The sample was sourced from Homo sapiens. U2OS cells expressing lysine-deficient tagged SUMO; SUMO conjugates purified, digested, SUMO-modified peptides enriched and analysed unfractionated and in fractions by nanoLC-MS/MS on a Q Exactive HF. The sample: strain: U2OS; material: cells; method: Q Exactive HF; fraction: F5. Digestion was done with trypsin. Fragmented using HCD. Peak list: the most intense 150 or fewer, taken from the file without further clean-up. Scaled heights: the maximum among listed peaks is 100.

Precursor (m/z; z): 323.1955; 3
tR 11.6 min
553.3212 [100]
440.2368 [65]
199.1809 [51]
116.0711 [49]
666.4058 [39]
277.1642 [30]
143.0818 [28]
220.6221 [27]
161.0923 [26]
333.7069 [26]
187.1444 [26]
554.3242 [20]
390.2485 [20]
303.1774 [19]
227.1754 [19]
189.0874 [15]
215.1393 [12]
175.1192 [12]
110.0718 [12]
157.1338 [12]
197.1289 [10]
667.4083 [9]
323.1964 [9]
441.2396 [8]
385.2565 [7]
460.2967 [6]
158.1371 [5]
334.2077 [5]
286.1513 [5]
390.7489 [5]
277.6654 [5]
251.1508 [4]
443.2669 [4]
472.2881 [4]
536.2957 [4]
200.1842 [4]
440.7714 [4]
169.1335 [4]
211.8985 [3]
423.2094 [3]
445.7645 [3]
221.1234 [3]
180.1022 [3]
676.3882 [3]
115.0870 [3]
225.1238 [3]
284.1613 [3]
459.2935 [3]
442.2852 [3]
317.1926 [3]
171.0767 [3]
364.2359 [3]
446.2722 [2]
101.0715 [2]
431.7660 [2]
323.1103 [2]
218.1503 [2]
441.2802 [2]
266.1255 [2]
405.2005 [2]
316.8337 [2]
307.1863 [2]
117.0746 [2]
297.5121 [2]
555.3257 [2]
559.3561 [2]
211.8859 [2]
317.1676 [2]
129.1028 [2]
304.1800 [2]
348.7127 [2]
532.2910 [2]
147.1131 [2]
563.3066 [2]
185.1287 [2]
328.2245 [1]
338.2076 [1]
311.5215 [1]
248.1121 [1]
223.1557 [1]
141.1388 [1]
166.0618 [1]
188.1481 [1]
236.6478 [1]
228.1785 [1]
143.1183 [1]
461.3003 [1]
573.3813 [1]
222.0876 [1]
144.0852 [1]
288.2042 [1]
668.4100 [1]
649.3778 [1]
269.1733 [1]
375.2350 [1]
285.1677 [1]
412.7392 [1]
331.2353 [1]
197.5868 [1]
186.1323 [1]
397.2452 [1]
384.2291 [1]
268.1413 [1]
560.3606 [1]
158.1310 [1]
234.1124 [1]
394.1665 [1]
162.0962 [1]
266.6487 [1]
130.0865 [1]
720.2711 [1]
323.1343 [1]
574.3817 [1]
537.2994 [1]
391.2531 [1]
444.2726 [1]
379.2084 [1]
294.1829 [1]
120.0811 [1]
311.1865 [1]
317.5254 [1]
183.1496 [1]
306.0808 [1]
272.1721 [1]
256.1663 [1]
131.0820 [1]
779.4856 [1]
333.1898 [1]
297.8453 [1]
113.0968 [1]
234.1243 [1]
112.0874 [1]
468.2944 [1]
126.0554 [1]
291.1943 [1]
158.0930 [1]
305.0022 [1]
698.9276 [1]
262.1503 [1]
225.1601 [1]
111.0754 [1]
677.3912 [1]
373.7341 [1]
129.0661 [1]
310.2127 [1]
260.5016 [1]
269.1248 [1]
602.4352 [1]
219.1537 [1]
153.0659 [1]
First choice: STLIIHQR (prob. 99%)
Modified residues: none | Chemical formula: C42H74N14O12 | Calculated mass: 966.5611 Da | Precursor error: +3.7 ppm | Share of listed intensity explained: 74% | Cleavages seen: 7 of 7 | Neutral mass: 966.565 Da | Order not shown by the fragments: none
Ion assignments:
101.0715: Q immonium
110.0718: H immonium
111.0754: H immonium iso1
112.0874: R-17 immonium
158.0930: y1-17
161.0923: a2
162.0962: a2 iso1
171.0767: b2-18
175.1192: y1
187.1444: int(TL-28)
188.1481: int(TL-28) iso1
189.0874: b2
197.1289: int(TL-18)
199.1809: int(LI-28)
200.1842: int(LI-28) iso1
215.1393: int(TL)
220.6221: y3^2
221.1234: y3^2 iso1
223.1557: int(IH-28)
227.1754: int(LI)
228.1785: int(LI) iso1
251.1508: int(IH)
260.5016: y6^3
266.1255: int(HQ)
277.1642: y4^2
277.6654: y4^2 iso1
284.1613: b3-18
285.1677: y2-18
286.1513: y2-17
294.1829: y7^3
303.1774: y2
304.1800: y2 iso1
310.2127: int(TLI-18)
317.1926: prec-18^3
317.5254: prec-18^3 iso1
323.1964: prec^3
328.2245: int(TLI)
333.7069: y5^2
334.2077: y5^2 iso1
364.2359: int(IIH)
379.2084: int(IHQ)
390.2485: y6^2
390.7489: y6^2 iso1
391.2531: y6^2 iso2
397.2452: b4-18
423.2094: y3-17
431.7660: y7-18^2
440.2368: y3
440.7714: y7^2
441.2396: y3 iso1
536.2957: y4-17
537.2994: y4-17 iso1
553.3212: y4
554.3242: y4 iso1
555.3257: y4 iso2
649.3778: y5-17
666.4058: y5
667.4083: y5 iso1
668.4100: y5 iso2
779.4856: y6